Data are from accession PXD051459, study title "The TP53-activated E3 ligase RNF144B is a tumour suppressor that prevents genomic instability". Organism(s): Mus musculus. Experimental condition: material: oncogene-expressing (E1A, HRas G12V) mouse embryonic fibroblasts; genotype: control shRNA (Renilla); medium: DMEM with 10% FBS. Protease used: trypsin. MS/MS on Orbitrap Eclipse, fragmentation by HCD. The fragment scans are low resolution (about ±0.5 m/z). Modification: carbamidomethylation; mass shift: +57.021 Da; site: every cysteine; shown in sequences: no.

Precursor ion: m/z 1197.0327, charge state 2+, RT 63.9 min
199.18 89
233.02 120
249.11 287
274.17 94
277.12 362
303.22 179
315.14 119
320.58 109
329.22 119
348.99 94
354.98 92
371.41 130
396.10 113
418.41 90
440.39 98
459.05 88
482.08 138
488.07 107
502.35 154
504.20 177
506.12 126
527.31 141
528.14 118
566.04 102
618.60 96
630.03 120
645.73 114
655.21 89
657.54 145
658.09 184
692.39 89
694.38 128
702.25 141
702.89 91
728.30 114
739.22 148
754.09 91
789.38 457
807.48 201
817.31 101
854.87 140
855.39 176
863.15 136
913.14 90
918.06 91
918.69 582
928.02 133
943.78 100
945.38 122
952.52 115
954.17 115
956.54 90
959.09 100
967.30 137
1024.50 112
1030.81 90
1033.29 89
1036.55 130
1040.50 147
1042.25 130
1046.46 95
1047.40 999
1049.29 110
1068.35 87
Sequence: YLYSSADQSSLMEESAEQAQR 0.99
PTMs: none
Calculated mass: 2392.0489 Da
Share of listed intensity explained: 35%
Backbone bonds with an ion: 9 of 20
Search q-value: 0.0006
Protein match: Dynamin-2 (Dnm2, P39054)
Residues: 698-718
Taxon: Mus musculus
Peptide ends: one end was not made by the enzyme
Order not shown by the fragments: Y1-L2, S5-M12, A16-E17, Q18-A19, Q20-R21
Explained peaks:
199.18 89 unassigned
233.02 120 unassigned
249.11 287 a2
274.17 94 unassigned
277.12 362 b2
303.22 179 y2
315.14 119 unassigned
320.58 109 unassigned
329.22 119 unassigned
348.99 94 unassigned
354.98 92 unassigned
371.41 130 unassigned
396.10 113 unassigned
418.41 90 unassigned
440.39 98 b3
459.05 88 unassigned
482.08 138 unassigned
488.07 107 unassigned
502.35 154 y4
504.20 177 unassigned
506.12 126 unassigned
527.31 141 b4
528.14 118 unassigned
566.04 102 unassigned
618.60 96 unassigned
630.03 120 unassigned
645.73 114 unassigned
655.21 89 unassigned
657.54 145 unassigned
658.09 184 unassigned
692.39 89 unassigned
694.38 128 unassigned
702.25 141 y6
702.89 91 unassigned
728.30 114 unassigned
739.22 148 unassigned
754.09 91 unassigned
789.38 457 y7
807.48 201 unassigned
817.31 101 unassigned
854.87 140 unassigned
855.39 176 unassigned
863.15 136 unassigned
913.14 90 unassigned
918.06 91 unassigned
918.69 582 y8
928.02 133 unassigned
943.78 100 unassigned
945.38 122 unassigned
952.52 115 unassigned
954.17 115 unassigned
956.54 90 unassigned
959.09 100 unassigned
967.30 137 unassigned
1024.50 112 unassigned
1030.81 90 unassigned
1033.29 89 unassigned
1036.55 130 unassigned
1040.50 147 unassigned
1042.25 130 unassigned
1046.46 95 unassigned
1047.40 999 y9
1049.29 110 unassigned
1068.35 87 unassigned